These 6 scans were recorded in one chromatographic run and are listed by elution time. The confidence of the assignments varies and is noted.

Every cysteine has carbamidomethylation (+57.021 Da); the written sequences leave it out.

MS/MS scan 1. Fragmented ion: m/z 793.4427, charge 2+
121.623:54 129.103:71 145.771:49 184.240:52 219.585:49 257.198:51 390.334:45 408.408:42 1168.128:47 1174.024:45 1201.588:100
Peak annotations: 129.10 -> y1-18, 257.20 -> b2, 1201.59 -> y11
Leading candidate: KKKPEEVVAVEDSK, probability 60%

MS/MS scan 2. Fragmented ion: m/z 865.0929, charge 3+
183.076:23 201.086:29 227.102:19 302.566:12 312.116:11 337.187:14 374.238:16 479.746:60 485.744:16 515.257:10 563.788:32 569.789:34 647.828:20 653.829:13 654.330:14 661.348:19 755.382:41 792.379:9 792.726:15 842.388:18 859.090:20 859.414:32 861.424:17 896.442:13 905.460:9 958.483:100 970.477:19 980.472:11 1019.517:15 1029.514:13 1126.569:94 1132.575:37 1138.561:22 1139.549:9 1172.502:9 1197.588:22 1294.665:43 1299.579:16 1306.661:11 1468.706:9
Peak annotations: 183.08 -> b2-18, 201.09 -> b2, 227.10 -> EP internal, 312.12 -> b3-18, 337.19 -> PAPA internal, 374.24 -> y4, 479.75 -> y10^2, 515.26 -> y11^2, 563.79 -> y12^2, 647.83 -> y14^2, 661.35 -> y7, 755.38 -> y22^3, 859.09 -> p-18^3, 859.41 -> p-17^3, 861.42 -> y9, 896.44 -> y18-17^2, 958.48 -> y10, 1019.52 -> y20^2, 1029.51 -> y11, 1126.57 -> y12, 1132.58 -> y22^2, 1197.59 -> y13, 1294.67 -> y14
Leading candidate: EAEPETKQEEKPAPAPAEGTEAGVK, probability 90%
Modifications: none
Bonds covered: 11 of 24
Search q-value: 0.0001

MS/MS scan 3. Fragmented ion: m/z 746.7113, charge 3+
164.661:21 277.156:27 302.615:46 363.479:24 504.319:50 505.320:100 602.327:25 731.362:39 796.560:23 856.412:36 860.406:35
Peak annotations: 277.16 -> b2, 602.33 -> y6, 731.36 -> y7, 856.41 -> y16^2, 860.41 -> y8
Leading candidate: LYLHHTAVEEGKEEATPASR, probability 90%
Modifications: none
Bonds covered: 5 of 19
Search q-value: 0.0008

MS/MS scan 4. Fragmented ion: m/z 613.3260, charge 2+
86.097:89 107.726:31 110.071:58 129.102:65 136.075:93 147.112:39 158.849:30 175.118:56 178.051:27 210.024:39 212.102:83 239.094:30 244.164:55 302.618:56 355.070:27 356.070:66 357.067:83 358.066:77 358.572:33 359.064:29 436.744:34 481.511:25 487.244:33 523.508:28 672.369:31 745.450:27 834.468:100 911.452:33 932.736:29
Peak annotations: 86.10 -> imm(L/I), 129.10 -> y1-18, 147.11 -> y1, 244.16 -> y2, 436.74 -> y9^2, 487.24 -> y5, 672.37 -> y7, 911.45 -> b9
Leading candidate: [-17.0265]-QLESLGKGDAPK, probability 99%
Modifications: cyclisation to pyroglutamate on the N-terminus
Bonds covered: 6 of 11
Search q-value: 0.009

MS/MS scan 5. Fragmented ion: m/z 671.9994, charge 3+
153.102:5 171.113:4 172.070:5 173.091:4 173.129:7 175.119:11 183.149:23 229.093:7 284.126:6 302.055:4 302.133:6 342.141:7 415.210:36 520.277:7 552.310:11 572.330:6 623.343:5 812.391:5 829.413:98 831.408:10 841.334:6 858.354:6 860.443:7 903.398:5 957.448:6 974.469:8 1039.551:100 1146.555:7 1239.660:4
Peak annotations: 172.07 -> GN internal, 173.09 -> TA internal, 175.12 -> y1, 229.09 -> GGN internal, 284.13 -> TAE-18 internal, 302.13 -> TAE internal, 415.21 -> y6^2, 520.28 -> y8^2, 572.33 -> y4, 812.39 -> y6-17, 829.41 -> y6, 858.35 -> b10-18, 1039.55 -> y8, 1239.66 -> y10
Leading candidate: AGGNSSTAETVPIPCHFIR, probability 90%
Modifications: only the fixed ones
Bonds covered: 5 of 18
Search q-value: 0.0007

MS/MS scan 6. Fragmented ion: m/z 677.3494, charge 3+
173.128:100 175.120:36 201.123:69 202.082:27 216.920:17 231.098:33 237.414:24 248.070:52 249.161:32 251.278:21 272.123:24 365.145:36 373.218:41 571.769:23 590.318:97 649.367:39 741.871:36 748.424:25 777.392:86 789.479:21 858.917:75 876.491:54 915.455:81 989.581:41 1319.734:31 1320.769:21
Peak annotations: 173.13 -> a2, 175.12 -> y1, 201.12 -> b2, 590.32 -> y9^2, 649.37 -> b6, 741.87 -> y12^2, 777.39 -> y13^2, 858.92 -> y14^2, 915.46 -> y15^2
Leading candidate: SLLYATSDVRDCYVLVR, probability 90%
Modifications: only the fixed ones
Bonds covered: 7 of 16
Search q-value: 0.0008
Likely co-fragmented peptide: SNYLQVYIPTR/2 at m/z 677.36, with 202.08 -> b2, 365.15 -> b3, 373.22 -> y3, 876.49 -> y7, 989.58 -> y8

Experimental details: The biological source of the sample is Aspergillus brasiliensis CBS 101740. Recorded for this sample: strain: CBS 101740; material: conidia; treatment: pulsed light; dose: 1.24 J/cm2. Enzymatic digestion was performed using trypsin. Mass spectrometer used: Q Exactive HF.